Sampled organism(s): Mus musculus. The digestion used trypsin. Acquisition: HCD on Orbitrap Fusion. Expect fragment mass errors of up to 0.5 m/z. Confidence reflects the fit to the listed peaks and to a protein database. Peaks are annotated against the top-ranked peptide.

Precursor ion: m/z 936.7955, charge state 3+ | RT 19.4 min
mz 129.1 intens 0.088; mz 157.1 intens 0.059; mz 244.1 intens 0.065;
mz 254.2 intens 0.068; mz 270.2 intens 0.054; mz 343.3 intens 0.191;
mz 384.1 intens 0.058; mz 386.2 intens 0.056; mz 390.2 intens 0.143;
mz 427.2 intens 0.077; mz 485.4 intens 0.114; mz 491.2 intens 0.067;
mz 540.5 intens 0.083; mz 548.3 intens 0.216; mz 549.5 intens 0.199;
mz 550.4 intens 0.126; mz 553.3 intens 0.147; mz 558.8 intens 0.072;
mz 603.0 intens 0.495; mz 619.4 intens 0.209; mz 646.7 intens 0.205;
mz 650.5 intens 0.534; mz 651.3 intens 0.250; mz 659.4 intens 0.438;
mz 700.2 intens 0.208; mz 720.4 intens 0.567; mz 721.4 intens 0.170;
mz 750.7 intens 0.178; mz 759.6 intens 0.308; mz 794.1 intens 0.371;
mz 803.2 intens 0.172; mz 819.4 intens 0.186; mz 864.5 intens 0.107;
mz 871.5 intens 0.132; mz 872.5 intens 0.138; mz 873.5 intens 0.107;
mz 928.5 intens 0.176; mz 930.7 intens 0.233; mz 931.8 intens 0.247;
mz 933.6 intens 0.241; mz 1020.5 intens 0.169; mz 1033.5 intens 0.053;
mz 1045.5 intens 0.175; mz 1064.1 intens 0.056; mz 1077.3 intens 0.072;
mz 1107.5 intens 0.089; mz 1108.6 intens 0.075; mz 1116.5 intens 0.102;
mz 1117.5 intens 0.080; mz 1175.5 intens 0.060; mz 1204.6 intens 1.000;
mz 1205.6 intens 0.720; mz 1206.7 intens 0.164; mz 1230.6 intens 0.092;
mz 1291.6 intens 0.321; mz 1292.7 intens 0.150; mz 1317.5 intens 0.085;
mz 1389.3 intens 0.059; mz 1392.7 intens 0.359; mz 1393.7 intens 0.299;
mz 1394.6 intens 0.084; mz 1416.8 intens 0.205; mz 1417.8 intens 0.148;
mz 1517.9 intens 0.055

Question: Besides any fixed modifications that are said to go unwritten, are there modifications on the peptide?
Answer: No.

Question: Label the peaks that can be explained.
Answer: 157.1 [y1-H2O], 244.1 [b2], 343.3 [b3], 390.2 [y3], 491.2 [y4], 548.3 [y5], 553.3 [b5], 558.8 [b12^2], 603.0 [y12^2], 619.4 [y6], 650.5 [b14-H2O^2], 659.4 [b14^2], 720.4 [y7], 721.4 [y7 iso1], 759.6 [b16^2], 794.1 [b17-H2O^2], 803.2 [b17^2], 819.4 [y8], 871.5 [b9], 933.6 [y9], 1020.5 [y10], 1045.5 [b11], 1107.5 [y11], 1108.6 [y11 iso1], 1116.5 [b12], 1117.5 [b12 iso1], 1204.6 [y12], 1205.6 [y12 iso1], 1230.6 [b13], 1291.6 [y13], 1292.7 [y13 iso1], 1317.5 [b28^2 or b14], 1392.7 [y14], 1393.7 [y14 iso1], 1416.8 [b15], 1417.8 [b15 iso1], 1517.9 [b16]

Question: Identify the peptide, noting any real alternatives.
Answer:
1. SRVPLGSSSSSANSVTSPSSNVTAGTSQR | confident